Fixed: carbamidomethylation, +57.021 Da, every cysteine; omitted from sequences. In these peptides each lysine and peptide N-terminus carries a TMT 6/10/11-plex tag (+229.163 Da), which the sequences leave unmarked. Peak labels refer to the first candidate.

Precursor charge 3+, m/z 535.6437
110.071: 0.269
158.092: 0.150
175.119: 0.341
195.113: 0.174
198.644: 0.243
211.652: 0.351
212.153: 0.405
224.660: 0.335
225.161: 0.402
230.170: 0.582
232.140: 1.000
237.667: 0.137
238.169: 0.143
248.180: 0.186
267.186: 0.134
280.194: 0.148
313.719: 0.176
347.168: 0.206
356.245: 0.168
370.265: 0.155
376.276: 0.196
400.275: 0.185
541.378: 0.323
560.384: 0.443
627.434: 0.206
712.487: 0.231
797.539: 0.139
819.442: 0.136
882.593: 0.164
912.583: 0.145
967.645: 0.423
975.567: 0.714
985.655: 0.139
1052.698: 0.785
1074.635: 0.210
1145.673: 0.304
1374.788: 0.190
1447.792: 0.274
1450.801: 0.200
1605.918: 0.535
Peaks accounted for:
- 175.119: y1
- 232.140: y2
- 347.168: y3
- 975.567: b4
- 1074.635: b5
- 1145.673: b6
- 158.092: y1-NH3
- 230.170: whole tag
Possible sequences:
  WKSDVALN(deam)GR (confident)
Mods: deamidation on N8; Formula: C66[13C]8H119N17[15N]2O20; Theoretical neutral mass: 1603.9088 Da; Error: +0.3 ppm; Source protein: Uncharacterized protein C6orf132 (C6orf132, Q5T0Z8); Residues: 258-267; Neutral mass: 1603.909 Da; Order not fixed by the main ion series: W1-D4

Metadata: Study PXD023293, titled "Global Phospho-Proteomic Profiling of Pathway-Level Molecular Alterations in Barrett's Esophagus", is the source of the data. The origin of the sample is Homo sapiens. Experimental condition: material: esophageal biopsy; multiplexed: Barrett's esophagus, paired adjacent normal and non-Barrett's control biopsies. enzyme=trypsin. Instrument: Q Exactive HF-X. Note that fragments of known charge are reported as if singly charged.